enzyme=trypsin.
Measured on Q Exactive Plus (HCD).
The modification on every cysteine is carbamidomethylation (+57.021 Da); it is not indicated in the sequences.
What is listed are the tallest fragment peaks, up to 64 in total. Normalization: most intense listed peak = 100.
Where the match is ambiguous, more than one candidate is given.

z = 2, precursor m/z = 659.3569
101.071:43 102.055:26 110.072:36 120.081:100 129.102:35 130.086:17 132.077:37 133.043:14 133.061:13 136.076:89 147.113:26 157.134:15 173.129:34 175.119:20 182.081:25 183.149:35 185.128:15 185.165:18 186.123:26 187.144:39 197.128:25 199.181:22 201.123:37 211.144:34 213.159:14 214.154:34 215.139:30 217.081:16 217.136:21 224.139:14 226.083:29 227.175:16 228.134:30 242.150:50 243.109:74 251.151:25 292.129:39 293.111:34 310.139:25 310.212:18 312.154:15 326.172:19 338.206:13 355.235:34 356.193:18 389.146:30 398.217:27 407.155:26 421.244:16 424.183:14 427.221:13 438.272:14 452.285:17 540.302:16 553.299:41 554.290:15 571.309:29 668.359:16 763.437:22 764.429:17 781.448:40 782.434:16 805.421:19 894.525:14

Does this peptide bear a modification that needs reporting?
The answer is no.

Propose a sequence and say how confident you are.
QLITDPIINQY 99%

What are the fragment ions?
182.081 [y1 +Y], 310.139 [y2 +Q], 424.183 [y3 +N], 242.150 [b2 +QL], 355.235 [b3 +I], 571.309 [b5 +TD], 668.359 [b6 +P], 781.448 [b7 +I], 894.525 [b8 +I], 292.129 [y2-H2O], 293.111 [y2-NH3], 407.155 [y3-NH3], 224.139 [b2-H2O], 338.206 [b3-NH3], 438.272 [b4-H2O], 553.299 [b5-H2O], 554.290 [b5-NH3], 763.437 [b7-H2O], 764.429 [b7-NH3], 101.071 [a1], 214.154 [a2], 326.172 [int(DPI)], 356.193 [int(INQ)], 427.221 [int(ITDP)], 136.076 [imm(Y)]